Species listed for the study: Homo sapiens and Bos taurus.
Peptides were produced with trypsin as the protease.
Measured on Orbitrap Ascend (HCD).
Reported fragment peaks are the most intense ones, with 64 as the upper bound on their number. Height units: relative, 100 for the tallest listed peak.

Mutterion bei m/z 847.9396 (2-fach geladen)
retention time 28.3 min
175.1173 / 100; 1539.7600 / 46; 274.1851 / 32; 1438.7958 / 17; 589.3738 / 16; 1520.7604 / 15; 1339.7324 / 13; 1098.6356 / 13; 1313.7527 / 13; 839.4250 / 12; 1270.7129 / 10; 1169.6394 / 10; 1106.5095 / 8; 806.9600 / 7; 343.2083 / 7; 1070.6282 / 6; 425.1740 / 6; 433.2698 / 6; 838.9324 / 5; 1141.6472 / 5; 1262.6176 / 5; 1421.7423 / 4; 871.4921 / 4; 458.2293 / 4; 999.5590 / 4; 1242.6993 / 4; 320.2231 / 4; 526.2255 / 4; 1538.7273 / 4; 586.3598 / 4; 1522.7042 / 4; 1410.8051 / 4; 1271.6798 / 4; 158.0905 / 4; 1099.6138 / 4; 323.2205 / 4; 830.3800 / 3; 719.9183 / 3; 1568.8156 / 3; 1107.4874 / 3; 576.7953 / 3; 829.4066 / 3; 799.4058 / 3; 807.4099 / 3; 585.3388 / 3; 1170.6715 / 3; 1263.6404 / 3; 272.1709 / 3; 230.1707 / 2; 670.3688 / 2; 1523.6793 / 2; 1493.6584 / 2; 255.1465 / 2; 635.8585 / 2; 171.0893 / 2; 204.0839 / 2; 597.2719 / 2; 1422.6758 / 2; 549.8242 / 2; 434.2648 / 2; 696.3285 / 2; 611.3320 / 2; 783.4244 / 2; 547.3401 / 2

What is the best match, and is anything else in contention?
(+304.21)-QRPGQQVATC(+47.98)VR, 0.90

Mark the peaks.
y1-NH3 158.0905
y1 175.1173
y2 274.1851
y3 425.1740
b1 433.2698
y4 526.2255
b7++ 549.8242
b8++ 585.3388
b2 589.3738
y5 597.2719
b9++ 635.8585
y6 696.3285
prec-H2O++ 838.9324
prec-NH3++ 839.4250
b5 871.4921
b6 999.5590
a7 1070.6282
b7 1098.6356
y10 1106.5095
b8 1169.6394
y11 1262.6176
b9 1270.7129
b11 1520.7604

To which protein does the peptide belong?
Cold shock domain-containing protein E1 (CSDE1, O75534, Homo sapiens), residues 497 to 508.

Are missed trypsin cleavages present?
No site was missed.